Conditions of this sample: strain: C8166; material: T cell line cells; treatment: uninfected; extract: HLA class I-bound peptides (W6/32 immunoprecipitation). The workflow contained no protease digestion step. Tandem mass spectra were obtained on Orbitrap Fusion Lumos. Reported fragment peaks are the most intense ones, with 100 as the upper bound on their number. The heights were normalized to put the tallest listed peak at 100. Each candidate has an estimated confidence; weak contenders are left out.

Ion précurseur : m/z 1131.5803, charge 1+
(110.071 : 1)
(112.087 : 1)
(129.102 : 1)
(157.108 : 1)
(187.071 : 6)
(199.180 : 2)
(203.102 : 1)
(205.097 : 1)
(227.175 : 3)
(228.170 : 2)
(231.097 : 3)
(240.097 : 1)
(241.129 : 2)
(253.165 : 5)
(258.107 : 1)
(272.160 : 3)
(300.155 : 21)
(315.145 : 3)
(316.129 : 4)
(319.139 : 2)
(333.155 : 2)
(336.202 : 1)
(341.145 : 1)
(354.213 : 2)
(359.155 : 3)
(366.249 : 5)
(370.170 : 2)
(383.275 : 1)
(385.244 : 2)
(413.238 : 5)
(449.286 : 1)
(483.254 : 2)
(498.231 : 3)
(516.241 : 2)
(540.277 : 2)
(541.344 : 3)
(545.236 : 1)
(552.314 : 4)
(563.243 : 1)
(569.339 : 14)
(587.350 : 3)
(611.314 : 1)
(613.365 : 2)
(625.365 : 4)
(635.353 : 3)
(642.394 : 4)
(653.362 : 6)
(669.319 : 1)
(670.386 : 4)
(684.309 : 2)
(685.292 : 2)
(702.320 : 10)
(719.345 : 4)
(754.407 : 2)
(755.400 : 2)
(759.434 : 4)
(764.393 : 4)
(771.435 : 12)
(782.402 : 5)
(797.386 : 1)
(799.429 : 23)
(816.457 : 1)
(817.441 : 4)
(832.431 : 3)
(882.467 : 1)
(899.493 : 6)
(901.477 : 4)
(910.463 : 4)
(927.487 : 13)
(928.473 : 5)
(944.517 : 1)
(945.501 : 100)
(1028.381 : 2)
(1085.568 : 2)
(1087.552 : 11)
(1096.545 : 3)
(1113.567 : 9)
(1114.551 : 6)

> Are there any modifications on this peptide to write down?
None.

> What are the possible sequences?
  GEILRTEQW 99%

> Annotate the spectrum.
[(112.087, "imm. R-NH3"), (187.071, "b2+"), (199.180, "internal-IL-CO"), (203.102, "internal-TE-CO"), (205.097, "y1+"), (227.175, "internal-IL"), (231.097, "internal-TE"), (240.097, "internal-EQ-H2O"), (258.107, "internal-EQ"), (272.160, "a3+"), (300.155, "b3+"), (315.145, "y2-H2O+"), (333.155, "y2+"), (341.145, "internal-TEQ-H2O"), (359.155, "internal-TEQ"), (383.275, "internal-ILR"), (385.244, "a4+"), (413.238, "b4+"), (541.344, "a5+"), (545.236, "y4-H2O+"), (552.314, "b5-NH3+"), (563.243, "y4+"), (569.339, "b5+"), (642.394, "a6+"), (653.362, "b6-NH3+"), (670.386, "b6+"), (702.320, "y5-NH3+"), (719.345, "y5+"), (771.435, "a7+"), (782.402, "b7-NH3+"), (799.429, "b7+"), (832.431, "y6+"), (899.493, "a8+"), (910.463, "b8-NH3+"), (927.487, "b8+"), (1113.567, "p-H2O+"), (1114.551, "p-NH3+")]

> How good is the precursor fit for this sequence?
A theoretical m/z of 1131.5793 puts the error at +0.9 ppm.